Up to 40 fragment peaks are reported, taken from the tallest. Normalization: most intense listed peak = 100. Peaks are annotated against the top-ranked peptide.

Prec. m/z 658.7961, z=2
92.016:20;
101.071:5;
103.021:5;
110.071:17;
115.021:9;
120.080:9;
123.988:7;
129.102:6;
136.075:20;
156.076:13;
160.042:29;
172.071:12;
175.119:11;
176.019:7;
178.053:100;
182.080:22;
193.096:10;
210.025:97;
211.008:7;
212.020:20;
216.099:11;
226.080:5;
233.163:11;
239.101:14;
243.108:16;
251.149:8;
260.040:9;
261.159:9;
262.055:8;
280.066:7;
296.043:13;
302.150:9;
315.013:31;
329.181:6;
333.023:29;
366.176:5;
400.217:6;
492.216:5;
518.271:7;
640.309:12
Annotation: 110.07 [immonium H]; 136.08 [immonium Y]; 172.07 [b2]; 182.08 [y1]; 226.08 [b3-NH3]; 239.10 [y2]; 243.11 [b3]
ID: NGATPAHDAAATGY
P(correct): 0.35
Also possible: nothing close

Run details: The sample was taken from Mus musculus. The sample: strain: C57BL/6J; material: testis; time: 8 weeks of age; extract: calmodulin immunoprecipitation eluate. Cleaved with trypsin. The instrument was Q Exactive HF. The software merged each recognised isotope cluster into one peak at charge 1.